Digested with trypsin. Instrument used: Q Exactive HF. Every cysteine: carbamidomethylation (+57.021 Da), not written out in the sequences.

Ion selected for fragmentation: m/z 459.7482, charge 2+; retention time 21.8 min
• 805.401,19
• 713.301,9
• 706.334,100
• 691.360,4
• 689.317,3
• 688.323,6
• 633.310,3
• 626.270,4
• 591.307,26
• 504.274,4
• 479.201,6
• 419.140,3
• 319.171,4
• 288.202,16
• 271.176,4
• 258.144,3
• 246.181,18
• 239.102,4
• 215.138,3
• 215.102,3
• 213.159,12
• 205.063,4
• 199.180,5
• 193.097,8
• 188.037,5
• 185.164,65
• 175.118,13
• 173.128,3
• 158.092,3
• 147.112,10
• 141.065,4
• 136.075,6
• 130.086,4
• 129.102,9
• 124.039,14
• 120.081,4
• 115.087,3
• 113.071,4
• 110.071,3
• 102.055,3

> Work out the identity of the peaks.
175.118 is y1+, 288.202 is y2+, 504.274 is y4+, 591.307 is y5+, 706.334 is y6+, 213.159 is b2+, 158.092 is y1-NH3+, 271.176 is y2-NH3+, 688.323 is y6-H2O+, 185.164 is a2+, 419.140 is internal DSSE, 102.055 is E immonium

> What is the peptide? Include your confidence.
1. VLDSSELR | 0.98